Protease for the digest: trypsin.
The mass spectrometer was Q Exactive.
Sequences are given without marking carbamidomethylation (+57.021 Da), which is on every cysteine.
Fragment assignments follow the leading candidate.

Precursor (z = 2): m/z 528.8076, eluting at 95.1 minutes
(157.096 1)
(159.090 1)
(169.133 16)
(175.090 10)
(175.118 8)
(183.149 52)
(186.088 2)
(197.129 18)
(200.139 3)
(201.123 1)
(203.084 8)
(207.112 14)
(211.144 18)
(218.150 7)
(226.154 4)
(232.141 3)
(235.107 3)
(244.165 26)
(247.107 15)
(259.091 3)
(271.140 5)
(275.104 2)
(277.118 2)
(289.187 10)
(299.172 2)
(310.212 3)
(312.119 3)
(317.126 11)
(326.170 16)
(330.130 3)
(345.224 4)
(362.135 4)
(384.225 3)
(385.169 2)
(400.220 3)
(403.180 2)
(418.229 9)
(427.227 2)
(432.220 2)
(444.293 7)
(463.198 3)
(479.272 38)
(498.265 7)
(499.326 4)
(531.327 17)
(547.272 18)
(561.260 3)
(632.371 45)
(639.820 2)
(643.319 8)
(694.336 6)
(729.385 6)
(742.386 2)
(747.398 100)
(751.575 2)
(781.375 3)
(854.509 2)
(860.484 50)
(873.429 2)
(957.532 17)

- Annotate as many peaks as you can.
  175.12,y1
232.14,y2
345.22,y3
444.29,y4
531.33,y5
632.37,y6
747.40,y7
860.48,y8
957.53,y9
479.27,y9++
197.13,b2
310.21,b3
729.39,y7-H2O
169.13,a2
183.15,internal-PI-CO
211.14,internal-PI
326.17,internal-PID
403.18,internal-DTSV

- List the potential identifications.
  - VPIDTSVLGR (99%)

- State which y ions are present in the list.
  y1, y2, y3, y4, y5, y6, y7, y8 and y9.